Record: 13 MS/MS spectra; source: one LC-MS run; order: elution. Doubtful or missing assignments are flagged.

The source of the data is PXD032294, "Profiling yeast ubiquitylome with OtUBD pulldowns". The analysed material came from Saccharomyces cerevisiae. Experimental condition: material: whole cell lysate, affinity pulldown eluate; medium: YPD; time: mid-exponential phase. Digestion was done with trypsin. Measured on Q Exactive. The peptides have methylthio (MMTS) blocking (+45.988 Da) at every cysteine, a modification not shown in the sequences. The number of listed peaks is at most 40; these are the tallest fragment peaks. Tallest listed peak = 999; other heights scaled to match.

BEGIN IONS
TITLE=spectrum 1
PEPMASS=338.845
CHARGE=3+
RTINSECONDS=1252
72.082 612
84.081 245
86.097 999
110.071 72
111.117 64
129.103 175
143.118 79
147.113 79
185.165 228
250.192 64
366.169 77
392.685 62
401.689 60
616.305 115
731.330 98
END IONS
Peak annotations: y1 = 147.113; y6 = 616.305; y7 = 731.330; y7²⁺ = 366.169; y8²⁺ = 401.689; y1-H2O = 129.103; y8-H2O²⁺ = 392.685; a2 = 185.165; imm(V) = 72.082; imm(K-NH3) = 84.081; imm(L/I) = 86.097; imm(H) = 110.071
Possible identities:
1) IVADGHTSSK (good)
Modified residues: none
From protein: Oligomycin resistance ATP-dependent permease YOR1 (YOR1, P53049)
Position in protein: 859-868
Taxon: Saccharomyces cerevisiae

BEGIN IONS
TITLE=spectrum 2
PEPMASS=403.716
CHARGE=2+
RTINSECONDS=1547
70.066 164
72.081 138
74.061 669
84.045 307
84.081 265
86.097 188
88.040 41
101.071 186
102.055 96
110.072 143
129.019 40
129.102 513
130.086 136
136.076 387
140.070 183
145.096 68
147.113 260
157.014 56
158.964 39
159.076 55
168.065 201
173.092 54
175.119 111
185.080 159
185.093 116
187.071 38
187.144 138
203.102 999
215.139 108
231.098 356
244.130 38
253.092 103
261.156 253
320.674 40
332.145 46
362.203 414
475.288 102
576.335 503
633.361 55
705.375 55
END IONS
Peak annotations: y1 = 147.113; y2 = 261.156; y3 = 362.203; y4 = 475.288; y5 = 576.335; y6 = 705.375; b2 = 231.098; b3 = 332.145; y1-H2O = 129.102; y1-NH3 = 130.086; y2-NH3 = 244.130; a1 = 74.061; a2 = 203.102; TL-CO internal = 187.144; TL internal = 215.139; imm(E-H2O) = 84.045; imm(K-NH3) = 84.081; imm(L/I) = 86.097; imm(E) = 102.055
Possible identities:
1) TETLTNK (firm)
Modified residues: none
From protein: Arrestin-related trafficking adapter 3 (ALY2, P47029)
Position in protein: 913-919
Taxon: Saccharomyces cerevisiae

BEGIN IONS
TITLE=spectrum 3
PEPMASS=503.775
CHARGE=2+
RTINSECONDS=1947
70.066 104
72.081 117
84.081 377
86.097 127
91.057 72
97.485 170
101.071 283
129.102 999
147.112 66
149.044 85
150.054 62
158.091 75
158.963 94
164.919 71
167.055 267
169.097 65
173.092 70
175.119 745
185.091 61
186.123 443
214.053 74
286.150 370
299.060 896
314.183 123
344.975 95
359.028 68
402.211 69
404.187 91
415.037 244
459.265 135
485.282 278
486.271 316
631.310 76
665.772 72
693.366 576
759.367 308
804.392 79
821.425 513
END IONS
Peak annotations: y1 = 175.119; y6 = 693.366; y7 = 821.425; b2 = 186.123; b3 = 314.183; y1-NH3 = 158.091; y7-NH3 = 804.392; y7-H2O²⁺ = 402.211; b2-NH3 = 169.097; imm(V) = 72.081; imm(K-NH3) = 84.081; imm(Q) = 101.071
Possible identities:
1) GKQGSQVFR (good)
Modified residues: none

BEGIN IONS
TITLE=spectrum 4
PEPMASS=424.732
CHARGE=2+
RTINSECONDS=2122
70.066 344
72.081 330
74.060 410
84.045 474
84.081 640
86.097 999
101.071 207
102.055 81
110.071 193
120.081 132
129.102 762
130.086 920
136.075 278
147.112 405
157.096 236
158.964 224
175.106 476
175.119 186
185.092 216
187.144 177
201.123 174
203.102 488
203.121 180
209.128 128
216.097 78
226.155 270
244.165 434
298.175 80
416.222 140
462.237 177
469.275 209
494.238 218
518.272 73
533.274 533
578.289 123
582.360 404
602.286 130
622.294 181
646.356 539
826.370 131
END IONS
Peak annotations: y1 = 147.112; y2 = 244.165; y4 = 462.237; y5 = 533.274; y6 = 646.356; b2 = 203.102; y1-H2O = 129.102; y1-NH3 = 130.086; y2-H2O = 226.155; y5-CH4SO = 469.275; y6-CH4SO = 582.360; b2-H2O = 185.092; b3-H2O = 298.175; a1 = 74.060; a2 = 175.106; imm(P) = 70.066; imm(K-NH3) = 84.081; imm(L/I) = 86.097
Possible identities:
1) TTLAAM(ox)PK (firm)
Modified residues: oxidation on M6
From protein: Ergosterol biosynthetic protein 28 (ERG28, P40030)
Position in protein: 13-20
Taxon: Saccharomyces cerevisiae

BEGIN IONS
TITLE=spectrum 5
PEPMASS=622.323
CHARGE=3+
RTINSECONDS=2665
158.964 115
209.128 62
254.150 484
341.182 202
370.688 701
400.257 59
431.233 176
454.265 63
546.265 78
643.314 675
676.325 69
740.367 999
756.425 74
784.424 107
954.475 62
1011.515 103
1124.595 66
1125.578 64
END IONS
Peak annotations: y6 = 740.367; y6²⁺ = 370.688; y8 = 954.475; y11²⁺ = 676.325
Possible identities:
1) RQTKYFSTIAYTETR (tentative)

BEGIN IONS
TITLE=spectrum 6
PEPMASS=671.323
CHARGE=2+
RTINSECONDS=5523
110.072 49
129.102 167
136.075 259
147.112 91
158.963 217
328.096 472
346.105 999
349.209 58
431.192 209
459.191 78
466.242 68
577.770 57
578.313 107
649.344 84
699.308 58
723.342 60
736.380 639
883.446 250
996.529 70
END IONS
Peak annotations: y1 = 147.112; y3 = 349.209; y5 = 578.313; y6 = 649.344; y7 = 736.380; y8 = 883.446; y9 = 996.529; b3 = 346.105; b4 = 459.191; y1-H2O = 129.102; b3-H2O = 328.096; a4 = 431.192
Possible identities:
1) (pyro)-QSM(ox)LFSATQTTK (firm)
Modified residues: cyclisation to pyroglutamate on the N-terminus and oxidation on M3
From protein: ATP-dependent RNA helicase HAS1 (HAS1, Q03532)
Position in protein: 223-234
Taxon: Saccharomyces cerevisiae

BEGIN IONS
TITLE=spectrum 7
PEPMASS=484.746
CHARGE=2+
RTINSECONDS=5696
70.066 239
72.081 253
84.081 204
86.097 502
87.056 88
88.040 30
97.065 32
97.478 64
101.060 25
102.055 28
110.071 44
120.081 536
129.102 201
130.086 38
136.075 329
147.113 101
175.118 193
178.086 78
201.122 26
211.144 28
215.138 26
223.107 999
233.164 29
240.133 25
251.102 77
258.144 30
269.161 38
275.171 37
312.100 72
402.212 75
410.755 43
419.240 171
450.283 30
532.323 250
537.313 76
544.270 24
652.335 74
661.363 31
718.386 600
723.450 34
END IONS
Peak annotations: y1 = 175.118; y3 = 419.240; y4 = 532.323; y5 = 661.363; y6 = 718.386; b2 = 251.102; y3-NH3 = 402.212; a2 = 223.107; LP internal = 211.144; imm(P) = 70.066; imm(L/I) = 86.097; imm(E) = 102.055; imm(F) = 120.081; imm(Y) = 136.075
Possible identities:
1) SYGELPFR (firm)
Modified residues: none
From protein: GPN-loop GTPase 2 (GPN2, Q08726)
Position in protein: 182-189
Taxon: Saccharomyces cerevisiae

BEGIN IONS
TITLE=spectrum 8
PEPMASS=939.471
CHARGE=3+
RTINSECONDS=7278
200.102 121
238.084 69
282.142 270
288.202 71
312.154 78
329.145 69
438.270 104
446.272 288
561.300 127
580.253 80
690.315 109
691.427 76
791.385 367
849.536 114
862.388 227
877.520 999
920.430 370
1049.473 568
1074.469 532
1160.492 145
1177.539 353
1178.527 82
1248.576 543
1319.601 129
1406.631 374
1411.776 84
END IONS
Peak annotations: y2 = 288.202; y4 = 446.272; y5 = 561.300; y7 = 791.385; y8 = 920.430; y9 = 1049.473; y10 = 1177.539; y11 = 1248.576; y12 = 1319.601; y13 = 1406.631; b8 = 877.520; y10-NH3 = 1160.492; y10-H2O²⁺ = 580.253; y16-H2O²⁺ = 862.388; AQ internal = 200.102; AQE internal = 329.145; PNLL internal = 438.270; PRPNLL internal = 691.427
Possible identities:
1) VSPRPNLLPTTSFSAAQEETEDSALR (good)
Modified residues: none
From protein: Lysophospholipase NTE1 (NTE1, Q04958)
Position in protein: 669-694
Taxon: Saccharomyces cerevisiae

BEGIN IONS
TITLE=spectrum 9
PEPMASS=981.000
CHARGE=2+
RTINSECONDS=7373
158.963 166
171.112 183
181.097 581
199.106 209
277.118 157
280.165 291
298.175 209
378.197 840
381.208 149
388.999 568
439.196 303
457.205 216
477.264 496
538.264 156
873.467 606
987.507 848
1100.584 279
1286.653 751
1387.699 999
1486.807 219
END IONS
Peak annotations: y4 = 378.197; y5 = 477.264; y9 = 873.467; y10 = 987.507; y11 = 1100.584; y13 = 1286.653; y14 = 1387.699; b2 = 277.118; b4-H2O = 457.205; PT-CO internal = 171.112; PT-H2O internal = 181.097; PT internal = 199.106; PTV-H2O internal = 280.165; PTV internal = 298.175
Possible identities:
1) EFPTVTGEINGPELVGSSK (good)
Modified residues: none
From protein: Vitamin B6 transporter TPN1 (TPN1, P53099)
Position in protein: 459-477
Taxon: Saccharomyces cerevisiae

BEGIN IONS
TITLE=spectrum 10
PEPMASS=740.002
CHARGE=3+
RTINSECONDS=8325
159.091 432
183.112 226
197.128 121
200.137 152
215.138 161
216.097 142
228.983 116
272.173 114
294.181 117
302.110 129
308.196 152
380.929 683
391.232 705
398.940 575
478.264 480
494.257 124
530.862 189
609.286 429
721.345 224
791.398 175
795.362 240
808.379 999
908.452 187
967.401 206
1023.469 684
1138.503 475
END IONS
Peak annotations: y2 = 294.181; y3 = 391.232; y4 = 478.264; y6 = 721.345; y7 = 808.379; y9 = 1023.469; y10 = 1138.503; b9 = 967.401; SQ internal = 216.097; DW internal = 302.110; PPI internal = 308.196; PPIGE internal = 494.257; PPIGED internal = 609.286; imm(W) = 159.091
Possible identities:
1) GDPPIGEDWLDSQSNESPFK (good)
Modified residues: none
From protein: Methylenetetrahydrofolate reductase 1 (MET12, P46151)
Position in protein: 109-128
Taxon: Saccharomyces cerevisiae

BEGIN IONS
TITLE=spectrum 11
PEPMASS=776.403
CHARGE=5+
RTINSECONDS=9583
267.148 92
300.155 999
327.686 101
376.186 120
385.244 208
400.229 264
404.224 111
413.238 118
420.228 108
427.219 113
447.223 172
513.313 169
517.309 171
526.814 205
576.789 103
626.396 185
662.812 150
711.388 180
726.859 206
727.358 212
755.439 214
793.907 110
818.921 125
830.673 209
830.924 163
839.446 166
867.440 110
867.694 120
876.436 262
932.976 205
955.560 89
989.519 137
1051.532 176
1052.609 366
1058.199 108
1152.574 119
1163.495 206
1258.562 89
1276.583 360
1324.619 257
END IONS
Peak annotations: y3 = 404.224; y4 = 517.309; y5²⁺ = 327.686; y6 = 711.388; y7 = 839.446; y7²⁺ = 420.228; y9 = 1051.532; y10 = 1152.574; y10²⁺ = 576.789; y12 = 1324.619; y12²⁺ = 662.812; y13²⁺ = 726.859; y15²⁺ = 818.921; y16²⁺ = 876.436; y17²⁺ = 932.976; y18²⁺ = 989.519; b3 = 300.155; b4 = 413.238; a4 = 385.244; DLF internal = 376.186; ADLF internal = 447.223; y13²⁺ 13C = 727.358
Possible identities:
1) IADLFFSQNHIQQGTSLLLDALKGDTPDQGHLQTR (good)
Modified residues: none
From protein: Clathrin heavy chain (CHC1, P22137)
Position in protein: 555-589
Taxon: Saccharomyces cerevisiae

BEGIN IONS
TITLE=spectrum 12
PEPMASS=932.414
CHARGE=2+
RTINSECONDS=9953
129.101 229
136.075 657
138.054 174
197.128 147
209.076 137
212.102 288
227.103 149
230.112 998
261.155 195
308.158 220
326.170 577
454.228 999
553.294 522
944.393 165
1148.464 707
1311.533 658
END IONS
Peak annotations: y2 = 261.155; y9 = 1148.464; y10 = 1311.533; b3 = 326.170; b4 = 454.228; b5 = 553.294; y1-H2O = 129.101; b3-H2O = 308.158; a2 = 197.128; TQ-H2O internal = 212.102; TQ internal = 230.112; imm(Y) = 136.075
Possible identities:
1) (pyro)-QITQVYGFYEECLNK (good)
Modified residues: cyclisation to pyroglutamate on the N-terminus
From protein: Serine/threonine-protein phosphatase PP1-1 (SIT4, P20604)
Position in protein: 119-133
Taxon: Saccharomyces cerevisiae

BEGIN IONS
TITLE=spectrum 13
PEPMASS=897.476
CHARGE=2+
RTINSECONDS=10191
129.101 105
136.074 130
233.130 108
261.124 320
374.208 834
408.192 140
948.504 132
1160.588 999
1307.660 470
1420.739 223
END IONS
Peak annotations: y8 = 948.504; y10 = 1160.588; y11 = 1307.660; y12 = 1420.739; b2 = 261.124; b3 = 374.208; a2 = 233.130
Possible identities:
1) M(ox)LILFPDELVDIFGR (good)
Modified residues: oxidation on M1
From protein: Ubiquitin fusion degradation protein 4 (UFD4, P33202)
Position in protein: 1346-1360
Taxon: Saccharomyces cerevisiae